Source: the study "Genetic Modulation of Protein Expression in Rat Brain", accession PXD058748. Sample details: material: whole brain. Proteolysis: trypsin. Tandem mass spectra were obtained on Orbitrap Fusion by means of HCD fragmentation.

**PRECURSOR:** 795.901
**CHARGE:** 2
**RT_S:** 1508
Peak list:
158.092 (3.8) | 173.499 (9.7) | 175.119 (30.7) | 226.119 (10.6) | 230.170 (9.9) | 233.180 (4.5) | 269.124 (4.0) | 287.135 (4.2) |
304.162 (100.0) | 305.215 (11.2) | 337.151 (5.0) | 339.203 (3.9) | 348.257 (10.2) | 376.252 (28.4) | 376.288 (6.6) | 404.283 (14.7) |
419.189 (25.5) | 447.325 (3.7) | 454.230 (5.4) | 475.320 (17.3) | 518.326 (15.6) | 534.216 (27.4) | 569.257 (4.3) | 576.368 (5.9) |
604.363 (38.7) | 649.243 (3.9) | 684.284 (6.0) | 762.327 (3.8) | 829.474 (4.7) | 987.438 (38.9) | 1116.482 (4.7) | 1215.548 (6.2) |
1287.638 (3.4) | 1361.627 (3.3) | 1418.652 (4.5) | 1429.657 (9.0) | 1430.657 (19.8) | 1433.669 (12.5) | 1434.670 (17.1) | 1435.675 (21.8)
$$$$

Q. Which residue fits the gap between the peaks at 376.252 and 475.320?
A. For a gap of 99.068, the match is valine (V), with residue mass 99.068.

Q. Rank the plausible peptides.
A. [TMTpro]-AVEPQLDDDER
Estimated confidence: firm
Close rivals: none close

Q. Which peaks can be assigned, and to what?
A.
y2	304.162
y8	987.438
b3	604.363
y1	175.119
b1	376.252
y4	534.216
y3	419.189
b2	475.320
cleaved tag	305.215
internal PQ	226.119
a1	348.257
y10	1215.548
internal PQLDDD	684.284
a3	576.368
internal VEPQ	454.230
b5	829.474
y9	1116.482
internal PQLDD	569.257
y2-17	287.135
internal PQL	339.203
y5	649.243
y6	762.327
y1-17	158.092
a2	447.325
b9	1287.638

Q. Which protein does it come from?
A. Phospholipid transfer protein (Pltp, E9PSP1), residues 356 to 366 (shared; other genes: 1).